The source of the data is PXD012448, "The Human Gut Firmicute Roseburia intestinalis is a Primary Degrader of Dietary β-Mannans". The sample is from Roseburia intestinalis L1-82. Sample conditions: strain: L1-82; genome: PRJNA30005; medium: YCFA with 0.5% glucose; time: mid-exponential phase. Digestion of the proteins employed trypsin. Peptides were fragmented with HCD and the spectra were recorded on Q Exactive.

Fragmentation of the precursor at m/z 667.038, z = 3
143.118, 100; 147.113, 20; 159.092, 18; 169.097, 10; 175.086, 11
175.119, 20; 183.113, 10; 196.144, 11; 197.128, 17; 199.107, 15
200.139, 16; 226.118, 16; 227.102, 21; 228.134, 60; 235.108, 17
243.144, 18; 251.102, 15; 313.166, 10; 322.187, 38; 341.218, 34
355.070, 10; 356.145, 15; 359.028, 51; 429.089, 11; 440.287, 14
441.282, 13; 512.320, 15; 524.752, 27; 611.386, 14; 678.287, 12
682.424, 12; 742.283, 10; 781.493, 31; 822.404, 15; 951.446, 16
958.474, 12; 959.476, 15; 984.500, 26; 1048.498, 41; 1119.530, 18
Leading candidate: (+57.02)-IGLVNKVVAPEELM(+15.99)NTAK (0.75)
Neutral mass: 1998.092 Da
Explained peaks:
y1: 147.113
y7: 822.404
y8: 951.446
y9: 1048.498
y9 2+: 524.752
y10: 1119.530
b2: 228.134
b3: 341.218
b4: 440.287
b6: 682.424
b7: 781.493
y9-CH4SO: 984.500
a1: 143.118
a2: 200.139
AP internal: 169.097
PE-CO internal: 199.107
PE internal: 227.102
NK internal: 243.144
PEE internal: 356.145
VNKV internal: 441.282